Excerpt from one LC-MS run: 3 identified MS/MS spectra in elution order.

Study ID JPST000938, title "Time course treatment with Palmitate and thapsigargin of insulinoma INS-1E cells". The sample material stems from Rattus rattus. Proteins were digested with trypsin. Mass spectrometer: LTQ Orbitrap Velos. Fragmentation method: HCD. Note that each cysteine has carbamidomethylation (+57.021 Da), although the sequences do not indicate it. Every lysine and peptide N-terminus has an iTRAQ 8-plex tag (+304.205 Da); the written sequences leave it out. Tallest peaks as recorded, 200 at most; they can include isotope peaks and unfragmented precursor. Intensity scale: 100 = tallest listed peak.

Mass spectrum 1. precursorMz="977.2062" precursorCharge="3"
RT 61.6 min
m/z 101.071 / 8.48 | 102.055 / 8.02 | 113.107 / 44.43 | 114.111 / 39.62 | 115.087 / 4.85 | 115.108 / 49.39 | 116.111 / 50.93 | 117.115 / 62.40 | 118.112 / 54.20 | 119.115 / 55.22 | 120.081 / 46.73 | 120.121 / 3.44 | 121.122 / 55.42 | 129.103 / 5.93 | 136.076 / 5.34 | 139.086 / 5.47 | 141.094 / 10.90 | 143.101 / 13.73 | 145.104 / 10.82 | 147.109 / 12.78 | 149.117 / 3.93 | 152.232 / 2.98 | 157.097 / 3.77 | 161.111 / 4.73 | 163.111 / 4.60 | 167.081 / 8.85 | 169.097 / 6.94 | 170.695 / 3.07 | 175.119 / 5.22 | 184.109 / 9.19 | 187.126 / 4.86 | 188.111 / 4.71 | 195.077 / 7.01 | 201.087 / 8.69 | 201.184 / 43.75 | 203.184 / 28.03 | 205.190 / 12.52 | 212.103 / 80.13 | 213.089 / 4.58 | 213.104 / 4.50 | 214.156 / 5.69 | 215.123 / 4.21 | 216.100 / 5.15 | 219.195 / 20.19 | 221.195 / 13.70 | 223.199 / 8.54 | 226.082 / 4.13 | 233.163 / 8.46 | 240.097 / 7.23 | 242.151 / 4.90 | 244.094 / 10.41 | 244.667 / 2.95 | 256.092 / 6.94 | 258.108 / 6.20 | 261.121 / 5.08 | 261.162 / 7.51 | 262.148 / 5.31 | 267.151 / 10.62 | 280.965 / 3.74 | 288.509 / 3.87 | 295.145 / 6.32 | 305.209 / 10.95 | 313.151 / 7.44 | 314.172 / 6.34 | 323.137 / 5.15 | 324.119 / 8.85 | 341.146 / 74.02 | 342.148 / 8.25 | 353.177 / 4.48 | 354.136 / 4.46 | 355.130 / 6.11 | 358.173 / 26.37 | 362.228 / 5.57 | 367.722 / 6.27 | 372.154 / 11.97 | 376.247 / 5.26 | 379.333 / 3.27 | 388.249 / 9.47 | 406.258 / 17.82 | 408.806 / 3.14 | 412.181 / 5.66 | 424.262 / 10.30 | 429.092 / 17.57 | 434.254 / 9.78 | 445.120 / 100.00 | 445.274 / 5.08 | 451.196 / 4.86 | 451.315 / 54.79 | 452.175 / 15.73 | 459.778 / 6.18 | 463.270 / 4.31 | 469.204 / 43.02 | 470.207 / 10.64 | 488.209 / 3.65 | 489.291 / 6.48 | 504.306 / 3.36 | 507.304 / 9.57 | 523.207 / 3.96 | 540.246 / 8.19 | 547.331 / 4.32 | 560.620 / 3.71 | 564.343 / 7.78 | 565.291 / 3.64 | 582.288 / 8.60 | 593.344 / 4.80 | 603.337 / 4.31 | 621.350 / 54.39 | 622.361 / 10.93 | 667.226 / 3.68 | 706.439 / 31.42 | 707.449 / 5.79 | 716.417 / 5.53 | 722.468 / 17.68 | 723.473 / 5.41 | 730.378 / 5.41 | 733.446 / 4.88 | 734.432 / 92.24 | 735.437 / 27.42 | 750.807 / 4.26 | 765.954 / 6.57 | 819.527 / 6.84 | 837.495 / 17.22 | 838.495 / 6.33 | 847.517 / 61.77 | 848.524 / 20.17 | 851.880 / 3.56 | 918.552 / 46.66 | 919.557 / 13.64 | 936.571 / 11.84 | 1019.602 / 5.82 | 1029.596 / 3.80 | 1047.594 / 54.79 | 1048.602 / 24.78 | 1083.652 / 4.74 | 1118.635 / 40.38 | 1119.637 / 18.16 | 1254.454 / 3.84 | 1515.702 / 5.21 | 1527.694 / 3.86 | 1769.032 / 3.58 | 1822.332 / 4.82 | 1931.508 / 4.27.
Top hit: TTGGLLAEAPNEQLFFVDTGLK
Probability correct: 99%
Runners-up: n/a
Formula: C119[13C]14H213N31[15N]2O40
Calculated mass: 2928.6058 Da
Mass error: -3.1 ppm
Cleavages seen: 12 of 21
Neutral mass: 2928.597 Da
Assigned peaks: 451.315 = y1, 722.468 = y4, 837.495 = y5, 936.571 = y6, 406.258 = b1, 507.304 = b2, 621.350 = b4, 734.432 = b5, 847.517 = b6, 918.552 = b7, 1047.594 = b8, 1118.635 = b9, 459.778 = y6-H2O++, 489.291 = b2-H2O, 603.337 = b4-H2O, 716.417 = b5-H2O, 1029.596 = b8-H2O, 593.344 = a4, 706.439 = a5, 819.527 = a6, 1019.602 = a8, 216.100 = int. TGG, 314.172 = int. LAE, 323.137 = int. PNE-H2O, 341.146 = int. PNE, 354.136 = int. NEQ-H2O, 372.154 = int. NEQ, 412.181 = int. EAPN, 469.204 = int. PNEQ, 582.288 = int. PNEQL, 101.071 = immonium Q, 102.055 = immonium E, 305.209 = whole tag, 113.107 = reporter, 114.111 = reporter, 115.108 = reporter, 116.111 = reporter, 117.115 = reporter, 118.112 = reporter, 119.115 = reporter, 120.121 = reporter, 121.122 = reporter, 342.148 = int. PNE M+1, 470.207 = int. PNEQ M+1, 622.361 = b4 M+1, 707.449 = a5 M+1, 723.473 = y4 M+1, 735.437 = b5 M+1, 838.495 = y5 M+1, 848.524 = b6 M+1, 919.557 = b7 M+1, 1048.602 = b8 M+1, 1119.637 = b9 M+1

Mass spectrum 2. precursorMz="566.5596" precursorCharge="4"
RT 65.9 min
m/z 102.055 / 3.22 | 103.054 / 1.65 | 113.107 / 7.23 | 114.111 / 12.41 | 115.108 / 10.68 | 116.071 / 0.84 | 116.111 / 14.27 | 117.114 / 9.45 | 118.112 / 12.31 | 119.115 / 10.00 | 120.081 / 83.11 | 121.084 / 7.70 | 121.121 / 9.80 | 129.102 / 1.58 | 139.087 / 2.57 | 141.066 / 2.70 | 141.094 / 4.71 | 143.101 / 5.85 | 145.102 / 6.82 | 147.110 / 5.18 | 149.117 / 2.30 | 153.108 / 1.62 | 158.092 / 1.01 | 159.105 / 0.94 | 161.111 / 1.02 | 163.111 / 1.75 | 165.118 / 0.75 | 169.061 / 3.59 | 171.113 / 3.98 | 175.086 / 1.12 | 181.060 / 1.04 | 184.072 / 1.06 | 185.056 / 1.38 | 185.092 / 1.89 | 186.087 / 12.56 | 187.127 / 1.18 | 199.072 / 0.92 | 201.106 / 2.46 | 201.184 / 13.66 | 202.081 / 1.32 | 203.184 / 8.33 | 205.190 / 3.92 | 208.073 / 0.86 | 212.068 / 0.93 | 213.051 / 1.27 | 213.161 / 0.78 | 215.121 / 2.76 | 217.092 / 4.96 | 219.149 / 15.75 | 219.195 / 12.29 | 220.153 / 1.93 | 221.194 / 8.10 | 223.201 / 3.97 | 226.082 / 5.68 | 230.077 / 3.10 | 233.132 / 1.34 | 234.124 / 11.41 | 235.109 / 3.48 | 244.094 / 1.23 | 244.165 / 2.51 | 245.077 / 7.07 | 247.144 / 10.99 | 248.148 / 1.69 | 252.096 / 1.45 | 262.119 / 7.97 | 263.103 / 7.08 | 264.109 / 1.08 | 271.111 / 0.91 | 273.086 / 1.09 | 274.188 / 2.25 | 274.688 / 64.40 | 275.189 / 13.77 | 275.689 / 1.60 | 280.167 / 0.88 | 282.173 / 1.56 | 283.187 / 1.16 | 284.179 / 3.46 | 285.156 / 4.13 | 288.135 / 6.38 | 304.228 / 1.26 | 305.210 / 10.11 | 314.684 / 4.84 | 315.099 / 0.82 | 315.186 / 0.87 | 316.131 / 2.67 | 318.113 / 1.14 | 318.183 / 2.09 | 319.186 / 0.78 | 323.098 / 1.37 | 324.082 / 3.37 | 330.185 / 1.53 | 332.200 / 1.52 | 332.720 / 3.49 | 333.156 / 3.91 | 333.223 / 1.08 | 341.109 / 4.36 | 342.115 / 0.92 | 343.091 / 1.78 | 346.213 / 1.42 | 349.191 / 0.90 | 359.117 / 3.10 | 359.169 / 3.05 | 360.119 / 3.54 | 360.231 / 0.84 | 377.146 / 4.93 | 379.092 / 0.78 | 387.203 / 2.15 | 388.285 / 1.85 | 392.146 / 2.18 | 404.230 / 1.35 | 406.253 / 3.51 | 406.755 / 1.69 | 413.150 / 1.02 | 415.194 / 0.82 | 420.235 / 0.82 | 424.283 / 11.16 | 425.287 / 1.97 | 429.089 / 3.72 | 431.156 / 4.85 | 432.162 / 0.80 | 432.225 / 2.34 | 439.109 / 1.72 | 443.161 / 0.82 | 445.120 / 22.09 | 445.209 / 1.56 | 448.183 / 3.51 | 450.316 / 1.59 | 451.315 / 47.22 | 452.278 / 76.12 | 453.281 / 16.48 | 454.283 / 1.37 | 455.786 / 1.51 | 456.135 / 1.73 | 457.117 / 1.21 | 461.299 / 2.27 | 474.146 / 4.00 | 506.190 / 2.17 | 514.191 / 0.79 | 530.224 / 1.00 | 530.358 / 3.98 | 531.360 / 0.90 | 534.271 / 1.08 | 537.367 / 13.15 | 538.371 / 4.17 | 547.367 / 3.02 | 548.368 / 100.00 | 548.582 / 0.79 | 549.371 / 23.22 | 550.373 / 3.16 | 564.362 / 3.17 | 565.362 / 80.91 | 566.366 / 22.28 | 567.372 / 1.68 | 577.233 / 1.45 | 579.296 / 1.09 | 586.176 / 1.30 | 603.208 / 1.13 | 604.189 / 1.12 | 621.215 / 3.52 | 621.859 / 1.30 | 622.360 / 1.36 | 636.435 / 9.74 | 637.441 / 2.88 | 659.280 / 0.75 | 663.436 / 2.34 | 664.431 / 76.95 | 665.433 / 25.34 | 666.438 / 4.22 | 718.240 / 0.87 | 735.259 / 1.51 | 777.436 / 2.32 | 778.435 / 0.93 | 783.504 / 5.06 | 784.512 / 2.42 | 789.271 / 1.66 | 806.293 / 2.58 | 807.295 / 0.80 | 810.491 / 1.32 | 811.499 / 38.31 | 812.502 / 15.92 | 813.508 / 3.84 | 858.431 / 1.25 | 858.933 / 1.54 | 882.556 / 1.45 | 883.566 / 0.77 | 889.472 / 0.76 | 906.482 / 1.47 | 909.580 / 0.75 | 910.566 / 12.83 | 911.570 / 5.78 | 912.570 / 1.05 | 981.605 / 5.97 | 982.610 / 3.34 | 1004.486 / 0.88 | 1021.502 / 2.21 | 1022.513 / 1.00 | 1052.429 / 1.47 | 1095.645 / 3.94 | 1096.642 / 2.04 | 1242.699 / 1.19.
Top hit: FLVFVANFDENDPK
Probability correct: 99%
Runners-up: n/a
Formula: C92[13C]14H159N23[15N]2O29
Calculated mass: 2262.2146 Da
Mass error: -2.3 ppm
Cleavages seen: 12 of 13
Neutral mass: 2262.209 Da
Assigned peaks: 451.315 = y1, 548.368 = y2, 274.688 = y2++, 332.200 = y3++, 777.436 = y4, 906.482 = y5, 1021.502 = y6, 452.278 = b1, 664.431 = b3, 811.499 = b4, 910.566 = b5, 981.605 = b6, 1095.645 = b7, 530.358 = y2-H2O, 1004.486 = y6-NH3, 424.283 = a1, 537.367 = a2, 636.435 = a3, 783.504 = a4, 158.092 = int. AN-CO, 171.113 = int. VA, 186.087 = int. AN, 202.081 = int. ND-CO, 213.161 = int. LV, 219.149 = int. VF-CO, 226.082 = int. EN-H2O, 230.077 = int. ND, 234.124 = int. NF-CO, 235.109 = int. FD-CO, 244.094 = int. EN, 245.077 = int. DE, 247.144 = int. VF, 262.119 = int. NF, 263.103 = int. FD, 285.156 = int. VAN, 318.183 = int. FVA, 333.156 = int. ANF, 341.109 = int. DEN-H2O, 346.213 = int. VFV, 359.117 = int. DEN, 360.231 = int. LVF, 377.146 = int. NFD, 392.146 = int. FDE, 432.225 = int. FVAN, 448.183 = int. ANFD, 474.146 = int. DEND, 506.190 = int. NFDE, 102.055 = immonium E, 305.210 = whole tag, 113.107 = reporter, 114.111 = reporter, 115.108 = reporter, 116.111 = reporter, 117.114 = reporter, 118.112 = reporter, 119.115 = reporter, 121.121 = reporter, 220.153 = int. VF-CO M+1, 248.148 = int. VF M+1, 264.109 = int. FD M+1, 275.189 = y2++ M+1, 275.689 = y2++ M+2, 319.186 = int. FVA M+1, 342.115 = int. DEN-H2O M+1, 425.287 = a1 M+1, 453.281 = b1 M+1, 454.283 = b1 M+2, 531.360 = y2-H2O M+1, 538.371 = a2 M+1, 549.371 = y2 M+1, 550.373 = y2 M+2, 637.441 = a3 M+1, 665.433 = b3 M+1, 666.438 = b3 M+2, 778.435 = y4 M+1, 784.512 = a4 M+1, 812.502 = b4 M+1, 813.508 = b4 M+2, 911.570 = b5 M+1, 912.570 = b5 M+2, 982.610 = b6 M+1, 1022.513 = y6 M+1, 1096.642 = b7 M+1

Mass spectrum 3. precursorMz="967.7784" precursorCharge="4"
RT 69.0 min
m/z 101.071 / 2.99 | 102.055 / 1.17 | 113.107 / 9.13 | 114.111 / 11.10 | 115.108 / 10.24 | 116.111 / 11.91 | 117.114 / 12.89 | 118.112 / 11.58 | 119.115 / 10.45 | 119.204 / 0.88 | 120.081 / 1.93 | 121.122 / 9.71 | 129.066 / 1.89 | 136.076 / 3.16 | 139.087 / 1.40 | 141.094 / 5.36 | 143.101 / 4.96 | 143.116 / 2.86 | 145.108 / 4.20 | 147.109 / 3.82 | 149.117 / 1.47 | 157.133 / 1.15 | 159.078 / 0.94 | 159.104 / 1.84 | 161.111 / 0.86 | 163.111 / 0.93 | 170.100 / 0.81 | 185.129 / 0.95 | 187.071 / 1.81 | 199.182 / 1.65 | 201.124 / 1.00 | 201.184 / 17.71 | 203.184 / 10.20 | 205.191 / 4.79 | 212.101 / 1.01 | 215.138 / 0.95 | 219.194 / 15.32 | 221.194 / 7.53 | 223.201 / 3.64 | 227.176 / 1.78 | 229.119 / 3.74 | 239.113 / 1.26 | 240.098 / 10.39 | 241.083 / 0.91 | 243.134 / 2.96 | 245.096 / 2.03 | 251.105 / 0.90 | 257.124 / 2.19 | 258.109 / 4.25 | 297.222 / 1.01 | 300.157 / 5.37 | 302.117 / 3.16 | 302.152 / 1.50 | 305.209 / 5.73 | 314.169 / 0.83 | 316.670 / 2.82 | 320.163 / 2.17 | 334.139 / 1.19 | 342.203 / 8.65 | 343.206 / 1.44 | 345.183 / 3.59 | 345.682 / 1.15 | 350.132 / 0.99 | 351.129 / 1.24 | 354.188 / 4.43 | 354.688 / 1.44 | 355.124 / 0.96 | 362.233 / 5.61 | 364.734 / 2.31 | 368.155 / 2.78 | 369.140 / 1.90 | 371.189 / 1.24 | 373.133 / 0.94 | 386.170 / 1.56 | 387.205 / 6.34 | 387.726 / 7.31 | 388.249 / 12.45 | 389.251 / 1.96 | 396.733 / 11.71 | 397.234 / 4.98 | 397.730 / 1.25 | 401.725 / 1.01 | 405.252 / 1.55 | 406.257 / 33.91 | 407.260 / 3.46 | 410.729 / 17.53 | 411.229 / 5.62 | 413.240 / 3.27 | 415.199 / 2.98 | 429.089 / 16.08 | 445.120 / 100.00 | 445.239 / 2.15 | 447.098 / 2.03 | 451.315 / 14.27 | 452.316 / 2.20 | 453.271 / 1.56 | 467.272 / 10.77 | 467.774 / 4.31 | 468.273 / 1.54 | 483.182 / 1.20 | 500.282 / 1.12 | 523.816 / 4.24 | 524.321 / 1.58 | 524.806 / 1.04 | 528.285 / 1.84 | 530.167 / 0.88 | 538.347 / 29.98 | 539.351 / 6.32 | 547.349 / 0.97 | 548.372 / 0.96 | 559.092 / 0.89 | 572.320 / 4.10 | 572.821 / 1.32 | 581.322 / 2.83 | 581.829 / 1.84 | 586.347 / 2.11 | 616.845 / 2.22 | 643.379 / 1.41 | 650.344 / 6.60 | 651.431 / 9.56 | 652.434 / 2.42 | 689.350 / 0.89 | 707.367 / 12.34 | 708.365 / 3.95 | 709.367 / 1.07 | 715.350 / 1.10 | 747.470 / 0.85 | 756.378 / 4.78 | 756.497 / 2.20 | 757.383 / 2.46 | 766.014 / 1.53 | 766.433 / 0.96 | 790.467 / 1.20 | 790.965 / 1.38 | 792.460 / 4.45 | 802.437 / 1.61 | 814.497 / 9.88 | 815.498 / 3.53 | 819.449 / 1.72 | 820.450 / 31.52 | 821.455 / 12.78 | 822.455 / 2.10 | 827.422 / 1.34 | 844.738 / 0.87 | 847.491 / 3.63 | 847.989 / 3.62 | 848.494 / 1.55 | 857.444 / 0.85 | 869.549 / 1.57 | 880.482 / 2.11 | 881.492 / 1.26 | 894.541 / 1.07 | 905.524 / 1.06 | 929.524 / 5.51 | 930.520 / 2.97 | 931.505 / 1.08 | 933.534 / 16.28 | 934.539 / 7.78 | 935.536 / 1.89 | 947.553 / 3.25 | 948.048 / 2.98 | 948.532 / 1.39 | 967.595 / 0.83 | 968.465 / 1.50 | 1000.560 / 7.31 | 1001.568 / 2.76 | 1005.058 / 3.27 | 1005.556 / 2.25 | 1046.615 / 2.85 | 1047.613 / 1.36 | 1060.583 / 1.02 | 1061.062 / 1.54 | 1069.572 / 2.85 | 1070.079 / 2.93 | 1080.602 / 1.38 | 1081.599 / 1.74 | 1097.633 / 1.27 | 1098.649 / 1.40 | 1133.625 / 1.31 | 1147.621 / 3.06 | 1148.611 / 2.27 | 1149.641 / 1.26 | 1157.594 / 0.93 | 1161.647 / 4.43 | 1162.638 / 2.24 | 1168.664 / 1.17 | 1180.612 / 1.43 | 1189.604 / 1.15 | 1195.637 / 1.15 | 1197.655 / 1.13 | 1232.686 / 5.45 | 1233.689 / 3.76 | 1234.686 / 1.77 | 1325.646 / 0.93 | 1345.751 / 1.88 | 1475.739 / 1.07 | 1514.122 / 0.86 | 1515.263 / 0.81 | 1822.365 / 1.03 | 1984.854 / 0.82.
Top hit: TPM[Oxidation]GIILDALEQQEDSINKFADYISK
Probability correct: 99%
Runners-up: n/a
Formula: C151[13C]21H279N40[15N]3O54S
Calculated mass: 3867.0744 Da
Mass error: +2.6 ppm
Cleavages seen: 23 of 25
Neutral mass: 3867.084 Da
Assigned peaks: 451.315 = y1, 538.347 = y2, 651.431 = y3, 814.497 = y4, 929.524 = y5, 1000.560 = y6, 1147.621 = y7, 790.467 = y8++, 847.491 = y9++, 947.553 = y11++, 1005.058 = y12++, 1069.572 = y13++, 1133.625 = y14++, 1197.655 = y15++, 406.257 = b1, 650.344 = b3, 707.367 = b4, 820.450 = b5, 933.534 = b6, 1046.615 = b7, 1161.647 = b8, 1232.686 = b9, 1345.751 = b10, 1060.583 = y13-H2O++, 1061.062 = y13-NH3++, 586.347 = b3-CH4SO, 689.350 = b4-H2O, 802.437 = b5-H2O, 869.549 = b6-CH4SO, 1097.633 = b8-CH4SO, 792.460 = a5, 300.157 = int. LDA, 302.117 = int. PM[Oxidation]G, 314.169 = int. ALE, 334.139 = int. FAD, 342.203 = int. ILD, 350.132 = int. ADY, 355.124 = int. QED-H2O, 368.155 = int. EQQ-H2O, 371.189 = int. LEQ, 373.133 = int. QED, 386.170 = int. EQQ, 413.240 = int. ILDA, 415.199 = int. PM[Oxidation]GI, 528.285 = int. PM[Oxidation]GII, 747.470 = int. SINK, 766.433 = int. KFAD, 101.071 = immonium Q, 102.055 = immonium E, 136.076 = immonium Y, 305.209 = whole tag, 113.107 = reporter, 114.111 = reporter, 115.108 = reporter, 116.111 = reporter, 117.114 = reporter, 118.112 = reporter, 119.115 = reporter, 121.122 = reporter, 343.206 = int. ILD M+1, 407.260 = b1 M+1, 452.316 = y1 M+1, 539.351 = y2 M+1, 652.434 = y3 M+1, 708.365 = b4 M+1, 709.367 = b4 M+2, 790.965 = y8++ M+1, 815.498 = y4 M+1, 821.455 = b5 M+1, 822.455 = b5 M+2, 847.989 = y9++ M+1, 848.494 = y9++ M+2, 930.520 = y5 M+1, 934.539 = b6 M+1, 935.536 = b6 M+2, 948.048 = y11++ M+1, 1001.568 = y6 M+1, 1005.556 = y12++ M+1, 1047.613 = b7 M+1, 1070.079 = y13++ M+1, 1098.649 = b8-CH4SO M+1, 1148.611 = y7 M+1, 1162.638 = b8 M+1, 1233.689 = b9 M+1, 1234.686 = b9 M+2